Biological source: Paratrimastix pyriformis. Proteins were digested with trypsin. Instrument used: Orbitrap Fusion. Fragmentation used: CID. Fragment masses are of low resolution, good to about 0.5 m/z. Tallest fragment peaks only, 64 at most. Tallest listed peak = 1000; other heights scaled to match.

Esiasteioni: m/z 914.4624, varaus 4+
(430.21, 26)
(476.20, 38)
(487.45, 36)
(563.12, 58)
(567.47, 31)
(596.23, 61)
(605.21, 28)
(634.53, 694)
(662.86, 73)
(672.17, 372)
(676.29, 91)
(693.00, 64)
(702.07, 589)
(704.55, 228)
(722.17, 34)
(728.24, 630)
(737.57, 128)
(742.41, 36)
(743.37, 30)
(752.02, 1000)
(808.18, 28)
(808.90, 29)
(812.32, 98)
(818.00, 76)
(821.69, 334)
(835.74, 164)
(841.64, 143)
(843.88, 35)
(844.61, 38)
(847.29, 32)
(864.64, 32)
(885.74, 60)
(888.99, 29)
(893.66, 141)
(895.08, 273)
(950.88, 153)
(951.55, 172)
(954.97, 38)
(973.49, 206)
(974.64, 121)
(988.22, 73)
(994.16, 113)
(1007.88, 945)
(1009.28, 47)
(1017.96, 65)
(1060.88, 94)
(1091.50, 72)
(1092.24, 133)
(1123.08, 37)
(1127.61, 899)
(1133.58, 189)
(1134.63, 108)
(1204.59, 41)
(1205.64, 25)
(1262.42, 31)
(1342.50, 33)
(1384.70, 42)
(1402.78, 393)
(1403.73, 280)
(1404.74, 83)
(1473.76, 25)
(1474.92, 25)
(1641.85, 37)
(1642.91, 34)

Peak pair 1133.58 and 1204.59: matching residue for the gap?
The gap is 71.01, which matches alanine (A), residue mass 71.04.

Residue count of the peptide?
31 residues long.

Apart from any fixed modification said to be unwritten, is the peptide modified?
Yes, a TMT 6/10/11-plex tag on the N-terminus, carbamidomethylation on C11 and carbamidomethylation on C23.

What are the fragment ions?
476.20 = y3 +WDR | 605.21 = y4 +E | 676.29 = y5 +A | 973.49 = y8 +PTV | 487.45 = y8^2 | 1133.58 = y9 +C[+57.0215] | 567.47 = y9^2 | 1204.59 = y10 +A | 1402.78 = y12 +PT | 702.07 = y12^2 | 1473.76 = y13 +A | 737.57 = y13^2 | 1641.85 = y15 +PA | 821.69 = y15^2 | 430.21 = b2 +[+229.1629]-TV | 950.88 = b15^2 | 634.53 = b15^3 | 1007.88 = b16^2 +L | 672.17 = b16^3 | 704.55 = b17^3 +P | 728.24 = b18^3 +A | 752.02 = b19^3 +A | 841.64 = b22^3 +PTA | 895.08 = b23^3 +C[+57.0215] | 994.16 = b26^3 +PTV | 1384.70 = y12-H2O | 893.66 = b14^2 or y24^3 | 974.64 = y8 isotope | 1134.63 = y9 isotope | 1205.64 = y10 isotope | 1403.73 = y12 isotope | 1474.92 = y13 isotope | 1642.91 = y15 isotope

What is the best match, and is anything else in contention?
[+229.1629]-TVALEHPELHC[+57.0215]VAVDLPAAPTAC[+57.0215]PTVAEWDR, 0.99

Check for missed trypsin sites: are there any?
Zero.

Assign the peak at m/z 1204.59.
You are looking at y10 at m/z 1204.59, which corresponds to the last 10 residues (ACPTVAEWDR), charge 1+.